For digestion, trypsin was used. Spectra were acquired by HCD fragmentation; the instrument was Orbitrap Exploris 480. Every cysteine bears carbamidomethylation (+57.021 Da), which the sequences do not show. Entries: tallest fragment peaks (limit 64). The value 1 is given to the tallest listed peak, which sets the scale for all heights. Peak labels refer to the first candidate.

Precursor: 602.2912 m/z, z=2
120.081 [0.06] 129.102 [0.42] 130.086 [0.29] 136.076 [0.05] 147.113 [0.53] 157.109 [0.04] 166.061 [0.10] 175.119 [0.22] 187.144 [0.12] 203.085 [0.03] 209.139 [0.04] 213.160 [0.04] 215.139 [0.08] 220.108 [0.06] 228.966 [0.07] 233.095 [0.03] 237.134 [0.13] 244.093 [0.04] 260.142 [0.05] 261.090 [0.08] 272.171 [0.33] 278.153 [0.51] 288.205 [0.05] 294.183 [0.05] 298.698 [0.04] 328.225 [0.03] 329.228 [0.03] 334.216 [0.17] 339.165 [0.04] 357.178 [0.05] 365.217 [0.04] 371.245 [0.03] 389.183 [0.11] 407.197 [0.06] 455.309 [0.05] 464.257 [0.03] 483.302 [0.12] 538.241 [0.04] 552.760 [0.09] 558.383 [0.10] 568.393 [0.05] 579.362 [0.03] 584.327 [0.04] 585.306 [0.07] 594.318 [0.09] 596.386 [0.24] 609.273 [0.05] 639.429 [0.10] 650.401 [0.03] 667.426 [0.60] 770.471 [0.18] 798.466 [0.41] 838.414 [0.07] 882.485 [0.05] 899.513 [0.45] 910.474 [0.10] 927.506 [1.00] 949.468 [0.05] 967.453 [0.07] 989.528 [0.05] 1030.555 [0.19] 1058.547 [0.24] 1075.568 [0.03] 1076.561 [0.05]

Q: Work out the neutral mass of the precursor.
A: Evaluating 2 × (m/z − 1.00728) gives 1202.568 Da.

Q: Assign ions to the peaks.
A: 147.113 y1, 294.183 y2, 365.217 y3, 838.414 y7, 967.453 y8, 552.760 y9²⁺, 237.134 b2, 129.102 y1-H2O, 130.086 y1-NH3, 209.139 a2, 120.081 imm F

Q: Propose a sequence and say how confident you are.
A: VHETAWDAFK
Assignment confidence: almost certain
Probable second peptide in the scan: RVAGVLAMEMK, 2+, precursor 602.83. Ions: 278.153 y2, 407.197 y3, 483.302 b5, 538.241 y4, 596.386 b6, 609.273 y5, 667.426 b7, 798.466 b8, 927.506 b9, 1058.547 b10